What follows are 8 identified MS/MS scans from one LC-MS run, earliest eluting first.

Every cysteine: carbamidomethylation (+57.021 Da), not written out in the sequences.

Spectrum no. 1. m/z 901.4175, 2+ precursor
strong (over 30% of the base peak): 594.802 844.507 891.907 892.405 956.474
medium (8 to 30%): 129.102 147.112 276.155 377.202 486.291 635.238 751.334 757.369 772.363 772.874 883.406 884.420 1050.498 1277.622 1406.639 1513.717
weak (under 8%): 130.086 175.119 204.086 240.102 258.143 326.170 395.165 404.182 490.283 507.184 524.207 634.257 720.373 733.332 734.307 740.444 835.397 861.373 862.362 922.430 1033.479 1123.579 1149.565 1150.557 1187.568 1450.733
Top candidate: QEHEQVQSDTELTEK at M+1
Certainty: 99%
Alternative assignments: none
Chemical formula: C73H117N21O32 | Calculated mass: 1799.8174 Da | Matched intensity: 59% | Observed mass: 1800.820 Da (M+1 peak)
Peak annotations:
mz,ion
892.405,p-NH3++
891.907,p-H2O++
1050.498,y9
129.102,y1-H2O
772.363,y13++
377.202,y3
635.238,b5-NH3
147.112,y1
1406.639,y12
751.334,b6
1277.622,y11
276.155,y2
507.184,b4-NH3
922.430,y8
862.362,b7-NH3
734.307,b6-NH3
720.373,y6
524.207,b4
490.283,y4
258.143,y2-H2O
861.373,b7-H2O
1149.565,y10
1033.479,y9-NH3
395.165,b3
733.332,b6-H2O
835.397,y7
634.257,b5-H2O
130.086,y1-NH3
240.102,b2-H2O

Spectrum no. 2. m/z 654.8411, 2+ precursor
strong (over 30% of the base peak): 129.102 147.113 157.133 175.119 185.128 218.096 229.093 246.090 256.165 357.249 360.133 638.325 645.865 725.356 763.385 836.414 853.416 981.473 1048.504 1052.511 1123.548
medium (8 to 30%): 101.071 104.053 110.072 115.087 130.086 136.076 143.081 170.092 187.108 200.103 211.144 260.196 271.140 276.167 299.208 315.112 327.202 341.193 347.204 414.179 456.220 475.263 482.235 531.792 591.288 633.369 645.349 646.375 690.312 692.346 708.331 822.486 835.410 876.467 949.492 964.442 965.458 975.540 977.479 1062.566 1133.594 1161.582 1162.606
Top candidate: LAAAQQSYQATR at M+1
Certainty: 99%
Alternative assignments: none
Chemical formula: C55H90N18O19 | Calculated mass: 1306.6630 Da | Matched intensity: 53% | Observed mass: 1307.668 Da (M+1 peak)
Peak annotations:
mz,ion
185.128,b2
853.416,y7
725.356,y6
256.165,b3
836.414,y7-H2O isotope
981.473,y8
1052.511,y9
157.133,a2
1123.548,y10
638.325,y5
175.119,y1
347.204,y3
475.263,y4
327.202,b4
964.442,y8-NH3
143.081,AA internal
482.235,y8-H2O++
101.071,imm Q
276.167,y2
271.140,AAQ internal
200.103,AQ internal
299.208,a4
136.076,imm Y
708.331,y6-NH3
115.087,AA-CO internal
835.410,y7-H2O

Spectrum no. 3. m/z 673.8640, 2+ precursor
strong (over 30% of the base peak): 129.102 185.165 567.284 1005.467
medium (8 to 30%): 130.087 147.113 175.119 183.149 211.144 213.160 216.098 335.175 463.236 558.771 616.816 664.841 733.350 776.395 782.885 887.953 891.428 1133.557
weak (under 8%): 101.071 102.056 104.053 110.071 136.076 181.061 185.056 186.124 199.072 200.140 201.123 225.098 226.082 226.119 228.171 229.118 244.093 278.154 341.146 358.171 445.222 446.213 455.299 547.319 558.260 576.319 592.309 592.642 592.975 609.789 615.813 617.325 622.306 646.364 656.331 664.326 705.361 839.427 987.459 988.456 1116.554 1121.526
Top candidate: LVKNDAEIQGMK at M+1
Certainty: 99%
Alternative assignments: none
Chemical formula: C57H100N16O19S | Calculated mass: 1344.7071 Da | Matched intensity: 69% | Observed mass: 1345.713 Da (M+1 peak)
Peak annotations:
mz,ion
129.102,y1-H2O
567.284,y10++
1005.467,y9
185.165,a2
1133.557,y10
147.113,y1
891.428,y8
776.395,y7
664.841,p-NH3++
335.175,y3
558.771,y10-NH3++
213.160,b2
130.087,y1-NH3
616.816,y11++
463.236,y4
576.319,y5
102.056,imm E
228.171,VK internal
446.213,y8++
988.456,y9-H2O isotope
455.299,b4
705.361,y6
987.459,y9-H2O
101.071,imm Q
358.171,KND internal
278.154,y2
104.053,imm M
445.222,y4-H2O

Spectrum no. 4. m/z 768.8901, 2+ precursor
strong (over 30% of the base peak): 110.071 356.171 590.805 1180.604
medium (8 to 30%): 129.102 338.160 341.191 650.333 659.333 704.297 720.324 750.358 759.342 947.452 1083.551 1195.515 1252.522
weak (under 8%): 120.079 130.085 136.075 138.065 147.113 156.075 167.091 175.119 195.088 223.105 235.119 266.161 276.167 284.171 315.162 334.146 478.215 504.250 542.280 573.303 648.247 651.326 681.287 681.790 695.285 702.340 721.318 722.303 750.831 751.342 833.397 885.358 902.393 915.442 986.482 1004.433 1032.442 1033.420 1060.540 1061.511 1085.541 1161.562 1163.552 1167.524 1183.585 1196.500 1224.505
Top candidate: FAHPPANVEVQNGR at M+1
Certainty: 99%
Alternative assignments: none
Chemical formula: C67H102N22O20 | Calculated mass: 1534.7641 Da | Matched intensity: 55% | Observed mass: 1535.766 Da (M+1 peak)
Peak annotations:
mz,ion
590.805,y11++
1180.604,y11
110.071,imm H
356.171,b3
1083.551,y10
659.333,y12++
338.160,b3-H2O
650.333,y12-H2O++
235.119,HP internal
175.119,y1
542.280,y10++
120.079,imm F
573.303,y5

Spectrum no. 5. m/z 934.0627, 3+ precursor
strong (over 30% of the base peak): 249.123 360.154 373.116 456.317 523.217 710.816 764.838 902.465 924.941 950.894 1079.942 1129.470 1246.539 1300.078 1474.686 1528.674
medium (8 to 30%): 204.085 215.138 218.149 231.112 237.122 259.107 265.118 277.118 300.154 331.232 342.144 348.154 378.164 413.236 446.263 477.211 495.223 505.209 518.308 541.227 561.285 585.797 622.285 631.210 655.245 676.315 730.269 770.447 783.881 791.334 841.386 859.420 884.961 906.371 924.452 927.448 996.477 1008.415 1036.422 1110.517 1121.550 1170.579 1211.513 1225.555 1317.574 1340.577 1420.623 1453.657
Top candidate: EFTYVSGNPCDPNAPKDDDDDDLAK at M+2
Certainty: 99%
Alternative assignments: none
Chemical formula: C117H172N30O48S | Calculated mass: 2797.1661 Da | Matched intensity: 52% | Observed mass: 2799.166 Da (M+2 peak)
Peak annotations:
mz,ion
1079.942,y20++
950.894,y17++
1528.674,y14
360.154,b3-H2O
1246.539,y11
764.838,y14++
373.116,PCD internal
249.123,a2
523.217,b4-H2O
1129.470,y21++
378.164,b3
1036.422,y19++
218.149,y2
265.118,TY internal
277.118,b2
300.154,DLA internal
331.232,y3
237.122,TY-CO internal
446.263,y4
622.285,b5-H2O
259.107,b2-H2O
655.245,PCDPNA internal
791.334,y7
676.315,y6
541.227,b4
561.285,y5
906.371,y8
1317.574,y12

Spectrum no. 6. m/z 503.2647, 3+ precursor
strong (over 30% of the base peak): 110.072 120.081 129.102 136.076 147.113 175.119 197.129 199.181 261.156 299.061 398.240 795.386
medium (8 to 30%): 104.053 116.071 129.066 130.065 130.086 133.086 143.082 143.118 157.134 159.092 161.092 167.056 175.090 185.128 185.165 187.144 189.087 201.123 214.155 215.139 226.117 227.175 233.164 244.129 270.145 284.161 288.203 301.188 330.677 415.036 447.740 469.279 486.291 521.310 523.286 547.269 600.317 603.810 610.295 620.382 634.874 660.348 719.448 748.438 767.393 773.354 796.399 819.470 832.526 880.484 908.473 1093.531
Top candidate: STLIDTAAIMAPPGK and a sodium ion in place of a proton (+21.982 Da), position not fixed by the fragments
Certainty: 90%
Alternative assignments: none
Observed mass: 1506.772 Da
Peak annotations:
mz,ion
398.240,y4
129.102,y1-H2O
795.386,b8
147.113,y1
301.188,y3
469.279,y5
600.317,y6
130.086,y1-NH3
104.053,imm M
660.348,y13++
908.473,b9
189.087,b2
161.092,a2
1093.531,y11
767.393,a8
244.129,TAA internal
226.117,TAA-H2O internal
603.810,y12++
547.269,y11++
284.161,b3-H2O

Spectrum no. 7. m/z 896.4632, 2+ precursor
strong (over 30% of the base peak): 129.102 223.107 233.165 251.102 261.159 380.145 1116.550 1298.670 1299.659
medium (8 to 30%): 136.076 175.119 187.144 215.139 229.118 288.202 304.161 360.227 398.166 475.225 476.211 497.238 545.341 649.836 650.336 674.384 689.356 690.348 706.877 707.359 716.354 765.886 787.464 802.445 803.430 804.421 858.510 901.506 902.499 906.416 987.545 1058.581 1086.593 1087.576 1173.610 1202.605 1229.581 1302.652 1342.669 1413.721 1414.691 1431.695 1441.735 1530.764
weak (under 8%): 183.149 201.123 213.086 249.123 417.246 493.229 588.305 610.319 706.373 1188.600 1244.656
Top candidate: FIVEEDAEALEKELR at M+1
Certainty: 99%
Alternative assignments: none
Chemical formula: C79H127N19O28 | Calculated mass: 1789.9098 Da | Matched intensity: 30% | Observed mass: 1790.912 Da (M+1 peak)
Peak annotations:
mz,ion
233.165,a2
261.159,b2
765.886,y13++
1173.610,y10
1431.695,y12
1302.652,y11
1530.764,y13
858.510,y7
1058.581,y9
175.119,y1
987.545,y8
716.354,y12++
288.202,y2
787.464,y6
545.341,y4
674.384,y5
360.227,b3
417.246,y3

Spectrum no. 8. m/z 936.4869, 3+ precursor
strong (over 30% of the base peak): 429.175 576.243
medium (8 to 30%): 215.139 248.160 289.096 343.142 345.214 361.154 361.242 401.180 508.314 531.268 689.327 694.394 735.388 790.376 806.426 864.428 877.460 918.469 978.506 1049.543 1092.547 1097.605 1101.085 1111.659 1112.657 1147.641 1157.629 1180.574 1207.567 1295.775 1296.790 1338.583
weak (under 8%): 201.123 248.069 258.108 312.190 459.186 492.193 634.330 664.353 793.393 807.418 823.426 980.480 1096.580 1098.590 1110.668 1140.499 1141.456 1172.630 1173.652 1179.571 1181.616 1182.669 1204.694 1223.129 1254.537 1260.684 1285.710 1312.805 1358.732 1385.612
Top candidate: CSLMLGDIVETETAISKLEQLEPTK at M+2
Certainty: 90%
Alternative assignments: none
Chemical formula: C120H205N29O43S2 | Calculated mass: 2804.4187 Da | Matched intensity: 15% | Observed mass: 2806.439 Da (M+2 peak)
Peak annotations:
mz,ion
361.154,b3
1101.085,y20++
343.142,b3-H2O
345.214,y3
248.160,y2
1157.629,y21++
1092.547,y20-NH3++
1172.630,y10
248.069,b2
1223.129,y22++
492.193,b4

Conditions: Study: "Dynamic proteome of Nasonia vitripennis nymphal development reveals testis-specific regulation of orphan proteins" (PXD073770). The sample is from Nasonia vitripennis. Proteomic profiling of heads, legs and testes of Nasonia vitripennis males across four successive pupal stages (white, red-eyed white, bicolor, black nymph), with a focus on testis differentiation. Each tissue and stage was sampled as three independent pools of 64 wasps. Digestion was done with trypsin. Acquisition instrument: Q Exactive HF.